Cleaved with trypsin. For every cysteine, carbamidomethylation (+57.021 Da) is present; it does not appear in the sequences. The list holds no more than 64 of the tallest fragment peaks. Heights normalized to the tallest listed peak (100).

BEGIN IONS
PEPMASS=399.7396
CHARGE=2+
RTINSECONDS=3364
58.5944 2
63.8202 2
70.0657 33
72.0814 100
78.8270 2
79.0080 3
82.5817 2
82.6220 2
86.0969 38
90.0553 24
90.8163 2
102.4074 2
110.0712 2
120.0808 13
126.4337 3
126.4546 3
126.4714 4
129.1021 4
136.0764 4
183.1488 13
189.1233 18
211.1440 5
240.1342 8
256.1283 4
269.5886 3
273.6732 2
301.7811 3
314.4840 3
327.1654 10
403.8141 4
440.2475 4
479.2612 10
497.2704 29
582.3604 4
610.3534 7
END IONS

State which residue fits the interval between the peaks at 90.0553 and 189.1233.
The distance between the peaks is 99.0680, which fits the residue mass of valine (V), 99.0684.

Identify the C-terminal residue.
A = alanine.

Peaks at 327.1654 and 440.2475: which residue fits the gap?
The gap equals 113.0821 and corresponds to leucine or isoleucine (L/I), which has a residue mass of 113.0841.

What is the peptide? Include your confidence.
- SPAALGIVA 99%

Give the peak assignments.
y1 at 90.06; y2 at 189.12; b3 at 256.13; b4 at 327.17; b5 at 440.25; b6 at 497.27; b7 at 610.35; b6-H2O at 479.26; a7 at 582.36; int(PAA) at 240.13; imm(P) at 70.07; imm(V) at 72.08; imm(L/I) at 86.10

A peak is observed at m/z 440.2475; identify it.
You are looking at b5 at m/z 440.2475, which corresponds to the first 5 residues (SPAAL), charge 1+.

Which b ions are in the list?
b3, b4, b5, b6 and b7.